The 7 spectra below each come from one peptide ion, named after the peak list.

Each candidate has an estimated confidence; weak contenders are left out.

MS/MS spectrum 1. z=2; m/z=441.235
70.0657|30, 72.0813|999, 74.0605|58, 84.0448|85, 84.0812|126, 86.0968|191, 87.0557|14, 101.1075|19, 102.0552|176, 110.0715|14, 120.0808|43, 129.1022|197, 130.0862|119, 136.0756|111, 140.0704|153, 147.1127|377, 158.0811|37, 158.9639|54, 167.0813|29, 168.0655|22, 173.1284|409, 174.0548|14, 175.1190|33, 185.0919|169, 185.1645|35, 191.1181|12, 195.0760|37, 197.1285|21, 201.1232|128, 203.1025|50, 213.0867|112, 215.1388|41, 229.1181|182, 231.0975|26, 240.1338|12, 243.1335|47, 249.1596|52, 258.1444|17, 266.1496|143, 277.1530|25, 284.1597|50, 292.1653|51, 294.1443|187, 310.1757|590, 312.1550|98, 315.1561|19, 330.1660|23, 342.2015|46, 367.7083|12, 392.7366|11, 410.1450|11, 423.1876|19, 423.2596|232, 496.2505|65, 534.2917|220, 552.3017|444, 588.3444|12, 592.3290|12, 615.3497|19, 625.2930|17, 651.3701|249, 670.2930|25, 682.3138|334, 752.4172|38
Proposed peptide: ETVEIYK
How sure: 99%
Matched intensity: 77%
Fragment assignments: 147.1127: y1 | 310.1757: y2 | 423.2596: y3 | 552.3017: y4 | 651.3701: y5 | 752.4172: y6 | 231.0975: b2 | 330.1660: b3 | 129.1022: y1-H2O | 130.0862: y1-NH3 | 292.1653: y2-H2O | 534.2917: y4-H2O | 367.7083: y6-H2O++ | 213.0867: b2-H2O | 312.1550: b3-H2O | 102.0552: a1 | 203.1025: a2 | 173.1284: int(TV-CO) | 201.1232: int(TV) | 215.1388: int(EI-CO) | 229.1181: int(VE) | 243.1335: int(EI) | 249.1596: int(IY-CO) | 277.1530: int(IY) | 342.2015: int(VEI) | 72.0813: immonium V | 74.0605: immonium T | 84.0448: immonium E-H2O | 84.0812: immonium K-NH3 | 86.0968: immonium L/I | 101.1075: immonium K | 136.0756: immonium Y

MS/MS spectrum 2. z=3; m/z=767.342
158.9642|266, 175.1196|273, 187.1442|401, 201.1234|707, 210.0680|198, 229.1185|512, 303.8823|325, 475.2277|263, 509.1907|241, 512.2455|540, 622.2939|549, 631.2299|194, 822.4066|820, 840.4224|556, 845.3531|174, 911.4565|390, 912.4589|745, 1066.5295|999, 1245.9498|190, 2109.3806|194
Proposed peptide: DIIDSQGDAGDM[Oxidation]PFTVFANDR
How sure: 90%
Matched intensity: 48%
Fragment assignments: 175.1196: y1 | 475.2277: y4 | 622.2939: y5 | 822.4066: y7 | 1066.5295: y9 | 229.1185: b2 | 201.1234: a2

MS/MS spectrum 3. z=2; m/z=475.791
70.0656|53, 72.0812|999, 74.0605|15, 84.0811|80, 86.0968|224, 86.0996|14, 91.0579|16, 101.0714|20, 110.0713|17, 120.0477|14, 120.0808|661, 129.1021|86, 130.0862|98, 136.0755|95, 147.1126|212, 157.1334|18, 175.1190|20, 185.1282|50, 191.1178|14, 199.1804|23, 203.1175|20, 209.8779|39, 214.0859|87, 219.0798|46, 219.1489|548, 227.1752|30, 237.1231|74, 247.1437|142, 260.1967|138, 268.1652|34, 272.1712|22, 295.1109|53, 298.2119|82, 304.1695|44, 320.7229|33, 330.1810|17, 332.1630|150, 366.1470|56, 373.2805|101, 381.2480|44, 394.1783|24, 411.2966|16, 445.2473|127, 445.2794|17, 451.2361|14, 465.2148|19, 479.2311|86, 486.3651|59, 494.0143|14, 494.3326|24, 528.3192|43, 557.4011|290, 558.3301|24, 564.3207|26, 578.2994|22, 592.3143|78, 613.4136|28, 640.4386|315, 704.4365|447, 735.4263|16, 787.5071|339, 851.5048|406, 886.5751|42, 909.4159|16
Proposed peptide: VFM[Oxidation]ALLIK
How sure: 99%
Matched intensity: 85%
Fragment assignments: 147.1126: y1 | 260.1967: y2 | 373.2805: y3 | 486.3651: y4 | 557.4011: y5 | 704.4365: y6 | 851.5048: y7 | 247.1437: b2 | 394.1783: b3 | 465.2148: b4 | 578.2994: b5 | 129.1021: y1-H2O | 130.0862: y1-NH3 | 640.4386: y6-CH4SO | 787.5071: y7-CH4SO | 330.1810: b3-CH4SO | 219.1489: a2 | 157.1334: int(AL-CO) | 185.1282: int(AL) | 199.1804: int(LL-CO) | 219.0798: int(M[Oxidation]A) | 227.1752: int(LL) | 295.1109: int(FM[Oxidation]) | 298.2119: int(ALL) | 332.1630: int(M[Oxidation]AL) | 366.1470: int(FM[Oxidation]A) | 411.2966: int(ALLI) | 445.2473: int(M[Oxidation]ALL) | 479.2311: int(FM[Oxidation]AL) | 72.0812: immonium V | 84.0811: immonium K-NH3 | 86.0968: immonium L/I | 120.0808: immonium F

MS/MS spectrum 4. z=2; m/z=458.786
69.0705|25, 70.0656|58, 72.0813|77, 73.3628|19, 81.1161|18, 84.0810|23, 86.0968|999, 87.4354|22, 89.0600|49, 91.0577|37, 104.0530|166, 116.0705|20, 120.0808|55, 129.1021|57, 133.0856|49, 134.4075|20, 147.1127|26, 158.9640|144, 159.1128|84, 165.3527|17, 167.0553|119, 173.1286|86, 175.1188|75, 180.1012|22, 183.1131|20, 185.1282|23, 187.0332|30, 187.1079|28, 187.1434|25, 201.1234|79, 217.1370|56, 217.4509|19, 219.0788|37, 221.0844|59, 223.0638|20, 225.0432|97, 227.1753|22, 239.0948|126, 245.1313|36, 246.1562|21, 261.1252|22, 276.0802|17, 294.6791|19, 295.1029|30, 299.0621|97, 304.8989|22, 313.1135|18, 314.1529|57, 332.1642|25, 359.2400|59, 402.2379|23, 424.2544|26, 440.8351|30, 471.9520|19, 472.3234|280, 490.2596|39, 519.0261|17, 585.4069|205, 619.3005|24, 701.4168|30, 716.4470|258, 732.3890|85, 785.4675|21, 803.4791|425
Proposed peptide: ISMILLAR
How sure: 99%
Matched intensity: 61%
Fragment assignments: 175.1188: y1 | 246.1562: y2 | 359.2400: y3 | 472.3234: y4 | 585.4069: y5 | 716.4470: y6 | 803.4791: y7 | 201.1234: b2 | 332.1642: b3 | 785.4675: y7-H2O | 183.1131: b2-H2O | 314.1529: b3-H2O | 173.1286: a2 | 185.1282: int(LA) | 217.1370: int(MI-CO) | 219.0788: int(SM) | 227.1753: int(IL) | 245.1313: int(MI) | 86.0968: immonium L/I | 104.0530: immonium M

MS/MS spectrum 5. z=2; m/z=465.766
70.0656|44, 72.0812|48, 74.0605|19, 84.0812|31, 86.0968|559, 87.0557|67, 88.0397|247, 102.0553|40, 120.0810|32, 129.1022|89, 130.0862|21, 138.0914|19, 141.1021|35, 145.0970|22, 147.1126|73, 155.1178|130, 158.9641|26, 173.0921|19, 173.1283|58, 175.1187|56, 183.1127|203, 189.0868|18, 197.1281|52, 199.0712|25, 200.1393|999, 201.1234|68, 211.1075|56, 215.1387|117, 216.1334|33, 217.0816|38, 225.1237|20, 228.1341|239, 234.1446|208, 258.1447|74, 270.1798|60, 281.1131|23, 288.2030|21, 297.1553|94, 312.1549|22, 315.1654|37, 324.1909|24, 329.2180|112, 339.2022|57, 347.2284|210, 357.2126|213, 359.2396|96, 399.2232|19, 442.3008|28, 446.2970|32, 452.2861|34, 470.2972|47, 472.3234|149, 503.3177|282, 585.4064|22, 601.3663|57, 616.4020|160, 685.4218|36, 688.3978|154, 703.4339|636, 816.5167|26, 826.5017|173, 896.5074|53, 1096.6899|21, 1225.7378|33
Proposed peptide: ELSELAIR
How sure: 99%
Matched intensity: 19%
Fragment assignments: 175.1187: y1 | 288.2030: y2 | 359.2396: y3 | 472.3234: y4 | 601.3663: y5 | 688.3978: y6 | 225.1237: b2-H2O | 312.1549: b3-H2O | 102.0553: a1 | 215.1387: a2 | 86.0968: immonium L/I

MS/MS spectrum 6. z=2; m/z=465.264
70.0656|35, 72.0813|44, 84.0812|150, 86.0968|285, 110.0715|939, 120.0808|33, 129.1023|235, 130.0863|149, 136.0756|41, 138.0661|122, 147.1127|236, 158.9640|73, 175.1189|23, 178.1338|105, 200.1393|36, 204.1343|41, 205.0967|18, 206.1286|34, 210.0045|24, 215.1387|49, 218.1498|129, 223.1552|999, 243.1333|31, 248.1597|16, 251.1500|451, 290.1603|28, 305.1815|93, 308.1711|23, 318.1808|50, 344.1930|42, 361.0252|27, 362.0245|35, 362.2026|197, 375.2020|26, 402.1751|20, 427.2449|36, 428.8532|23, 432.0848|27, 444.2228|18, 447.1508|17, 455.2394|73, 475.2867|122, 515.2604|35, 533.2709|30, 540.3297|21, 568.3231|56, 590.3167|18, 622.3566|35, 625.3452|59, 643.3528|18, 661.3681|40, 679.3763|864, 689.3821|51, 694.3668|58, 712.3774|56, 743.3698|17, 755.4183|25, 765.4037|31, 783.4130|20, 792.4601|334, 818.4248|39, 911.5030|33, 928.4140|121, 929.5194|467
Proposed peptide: HIGFIGSAK
How sure: 99%
Matched intensity: 85%
Fragment assignments: 147.1127: y1 | 218.1498: y2 | 305.1815: y3 | 362.2026: y4 | 475.2867: y5 | 622.3566: y6 | 679.3763: y7 | 792.4601: y8 | 251.1500: b2 | 308.1711: b3 | 455.2394: b4 | 568.3231: b5 | 625.3452: b6 | 712.3774: b7 | 783.4130: b8 | 129.1023: y1-H2O | 130.0863: y1-NH3 | 200.1393: y2-H2O | 344.1930: y4-H2O | 661.3681: y7-H2O | 290.1603: b3-H2O | 694.3668: b7-H2O | 765.4037: b8-H2O | 223.1552: a2 | 427.2449: a4 | 540.3297: a5 | 755.4183: a8 | 929.5194: prec | 205.0967: int(GF) | 318.1808: int(IGF) | 375.2020: int(GFIG) | 84.0812: immonium K-NH3 | 86.0968: immonium L/I | 110.0715: immonium H | 120.0808: immonium F

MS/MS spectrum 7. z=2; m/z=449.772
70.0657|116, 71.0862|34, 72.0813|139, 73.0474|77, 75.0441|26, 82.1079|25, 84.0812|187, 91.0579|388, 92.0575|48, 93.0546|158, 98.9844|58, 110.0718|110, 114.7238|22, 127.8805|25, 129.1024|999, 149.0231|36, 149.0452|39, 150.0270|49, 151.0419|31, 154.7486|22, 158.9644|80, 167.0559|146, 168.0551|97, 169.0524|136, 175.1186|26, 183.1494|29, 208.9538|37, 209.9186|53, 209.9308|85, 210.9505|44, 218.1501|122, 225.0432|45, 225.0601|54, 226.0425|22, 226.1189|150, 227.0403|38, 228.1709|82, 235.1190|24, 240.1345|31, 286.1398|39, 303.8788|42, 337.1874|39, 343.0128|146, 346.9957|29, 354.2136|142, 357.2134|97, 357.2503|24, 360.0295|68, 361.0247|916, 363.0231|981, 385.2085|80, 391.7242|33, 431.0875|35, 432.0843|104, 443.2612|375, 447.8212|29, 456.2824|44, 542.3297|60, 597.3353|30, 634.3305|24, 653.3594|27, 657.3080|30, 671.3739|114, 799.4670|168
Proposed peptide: VKEVPQKA
How sure: 99%
Matched intensity: 21%
Fragment assignments: 218.1501: y2 | 443.2612: y4 | 542.3297: y5 | 671.3739: y6 | 799.4670: y7 | 228.1709: b2 | 357.2134: b3 | 456.2824: b4 | 653.3594: y6-H2O | 391.7242: y7-NH3++ | 70.0657: immonium P | 72.0813: immonium V | 84.0812: immonium K-NH3

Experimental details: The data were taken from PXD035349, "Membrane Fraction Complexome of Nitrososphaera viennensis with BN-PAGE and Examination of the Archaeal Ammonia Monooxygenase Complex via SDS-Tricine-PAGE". The sample was prepared from Nitrososphaera viennensis EN76. Membrane fractions were isolated by ultracentrifugation, solubilised with DDM and separated by 3-12% BN-PAGE or 15% SDS-Tricine-PAGE. Gel bands were reduced, alkylated and digested with trypsin, chymotrypsin or GluC, then desalted on C18 StageTips. Analysis by nanoLC-MS/MS on a Q Exactive HF-X with HCD. Digestion enzyme: trypsin. Processing: isotope clusters collapsed and converted to charge 1; other peaks left as measured.